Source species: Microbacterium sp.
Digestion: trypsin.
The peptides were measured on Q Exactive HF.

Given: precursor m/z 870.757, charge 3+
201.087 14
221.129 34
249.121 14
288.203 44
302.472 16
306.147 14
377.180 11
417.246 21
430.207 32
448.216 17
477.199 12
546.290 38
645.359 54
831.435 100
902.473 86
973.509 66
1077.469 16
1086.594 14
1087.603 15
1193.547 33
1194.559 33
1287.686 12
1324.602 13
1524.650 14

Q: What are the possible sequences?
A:
1) TFGAAPTYDTPAMAELAAWVEEIR (99%)

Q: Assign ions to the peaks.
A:
831.435 y6+
902.473 y7+
973.509 y8+
645.359 y5+
288.203 y2+
546.290 y4+
221.129 a2+
1194.559 b12+ iso1
1193.547 b12+
430.207 b5-H2O+
417.246 y3+
448.216 b5+
1087.603 y9+ iso1
201.087 internal AE
306.147 b3+
249.121 b2+
1086.594 y9+
1524.650 b15+
1324.602 b13+
477.199 internal PTYD
377.180 b4+

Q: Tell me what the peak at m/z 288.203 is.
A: m/z: 288.203 | Ion: y2+ | Description: the last 2 residues (IR), charge 1+